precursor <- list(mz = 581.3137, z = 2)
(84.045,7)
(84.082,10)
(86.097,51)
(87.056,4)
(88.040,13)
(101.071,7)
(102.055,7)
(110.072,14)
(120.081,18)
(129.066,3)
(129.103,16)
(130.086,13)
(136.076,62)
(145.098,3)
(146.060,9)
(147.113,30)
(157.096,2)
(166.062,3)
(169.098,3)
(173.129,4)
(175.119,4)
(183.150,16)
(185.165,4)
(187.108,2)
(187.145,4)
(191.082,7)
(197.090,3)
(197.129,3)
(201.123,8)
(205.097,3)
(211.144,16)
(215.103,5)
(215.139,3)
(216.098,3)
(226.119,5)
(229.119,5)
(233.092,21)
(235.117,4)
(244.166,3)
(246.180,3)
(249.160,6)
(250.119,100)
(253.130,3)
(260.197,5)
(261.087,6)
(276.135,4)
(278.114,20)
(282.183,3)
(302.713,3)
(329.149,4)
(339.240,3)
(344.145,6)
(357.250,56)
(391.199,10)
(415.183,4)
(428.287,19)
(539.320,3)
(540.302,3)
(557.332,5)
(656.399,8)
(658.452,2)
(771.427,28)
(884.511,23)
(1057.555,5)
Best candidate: NYIDVEAPIK [0.99]
Mods: none
Chemical formula: C53H84N12O17
Theoretical neutral mass: 1160.6077 Da
Intensity explained: 78%
Bonds covered: 8 of 9
Protein match: Calcium-transporting ATPase (sca-1, Q9XU13)
Position in protein: 991-1000
Taxon: Caenorhabditis elegans
Measured neutral mass: 1160.613 Da
Stretches of unproven order: N1-Y2
Peaks accounted for: 84.045 immonium E-H2O | 84.082 immonium K-NH3 | 86.097 immonium L/I | 87.056 a1 | 88.040 immonium D | 102.055 immonium E | 129.103 y1-H2O | 130.086 y1-NH3 | 136.076 immonium Y | 147.113 y1 | 169.098 int(AP) | 183.150 int(PI-CO) | 187.108 int(DV-CO) | 201.123 int(ID-CO) | 211.144 int(PI) | 215.103 int(DV) | 229.119 int(ID) | 250.119 a2 | 260.197 y2 | 261.087 b2-NH3 | 278.114 b2 | 282.183 int(API) | 339.240 y3-H2O | 344.145 int(DVE) | 357.250 y3 | 391.199 b3 | 415.183 int(DVEA) | 428.287 y4 | 539.320 y5-H2O | 540.302 y5-NH3 | 557.332 y5 | 656.399 y6 | 771.427 y7 | 884.511 y8

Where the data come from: The study covers Caenorhabditis elegans and Homo sapiens. The protease used was trypsin. Run on Q Exactive HF, fragmented with HCD.